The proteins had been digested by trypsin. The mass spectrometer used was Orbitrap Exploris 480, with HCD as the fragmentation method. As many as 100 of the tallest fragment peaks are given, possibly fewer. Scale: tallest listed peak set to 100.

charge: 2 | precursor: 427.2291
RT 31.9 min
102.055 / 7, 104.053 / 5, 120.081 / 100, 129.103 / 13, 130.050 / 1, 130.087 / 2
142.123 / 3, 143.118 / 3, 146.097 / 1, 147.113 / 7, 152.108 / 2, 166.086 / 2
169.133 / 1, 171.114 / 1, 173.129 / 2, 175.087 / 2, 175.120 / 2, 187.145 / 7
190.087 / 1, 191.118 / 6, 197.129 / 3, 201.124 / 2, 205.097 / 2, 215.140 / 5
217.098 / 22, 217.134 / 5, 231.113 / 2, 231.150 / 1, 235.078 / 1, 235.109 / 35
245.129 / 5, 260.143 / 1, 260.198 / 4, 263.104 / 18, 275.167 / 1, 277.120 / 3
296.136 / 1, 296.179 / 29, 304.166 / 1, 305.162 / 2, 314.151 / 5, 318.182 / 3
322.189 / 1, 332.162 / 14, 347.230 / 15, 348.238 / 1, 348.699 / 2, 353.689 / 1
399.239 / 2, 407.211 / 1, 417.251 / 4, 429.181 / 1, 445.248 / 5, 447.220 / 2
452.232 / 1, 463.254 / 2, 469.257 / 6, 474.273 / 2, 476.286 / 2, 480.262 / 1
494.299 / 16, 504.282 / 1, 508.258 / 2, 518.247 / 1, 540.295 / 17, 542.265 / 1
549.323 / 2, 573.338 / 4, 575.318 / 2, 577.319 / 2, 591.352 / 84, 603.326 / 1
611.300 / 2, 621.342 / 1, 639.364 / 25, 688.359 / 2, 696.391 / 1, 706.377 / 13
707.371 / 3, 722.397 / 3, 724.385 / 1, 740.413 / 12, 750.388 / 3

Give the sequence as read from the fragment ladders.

Precursor record: m/z 427.2291 | charge 2+ | neutral mass 852.444 Da.

With water plus a proton (19.018) as the starting point, the y ladder from the C-terminus reads:
y1 147.113: +128.095 = K
y2 260.198: +113.085 = L/I
y3 347.230: +87.032 = S
y4 494.299: +147.069 = F
y5 591.352: +97.053 = P
y6 706.377: +115.025 = D
How far from the last y ion to MH+? 147.07 = F

For the matched peptide, FDPFSLK, the calculated mass is 852.438 Da. Note that the steps do not separate L from I.

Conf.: firm, 99%
Matched peaks:
| m/z | ion |
|---|---|
| 120.081 | imm F |
| 129.103 | y1-H2O |
| 130.087 | y1-NH3 |
| 147.113 | y1 |
| 173.129 | internal SL-CO |
| 201.124 | internal SL |
| 217.134 | internal PF-CO |
| 235.109 | a2 |
| 245.129 | internal PF |
| 260.198 | y2 |
| 263.104 | b2 |
| 296.179 | y5(2+) |
| 332.162 | a3 |
| 347.230 | y3 |
| 353.689 | y6(2+) |
| 445.248 | internal PFSL |
| 476.286 | y4-H2O |
| 494.299 | y4 |
| 573.338 | y5-H2O |
| 591.352 | y5 |
| 706.377 | y6 |
Further peaks fit a co-eluting peptide: LTVAFFR (2+), giving y1 175.120, b2 215.140, y2 322.189, y3 469.257, y4 540.295, y5 639.364, y6 740.413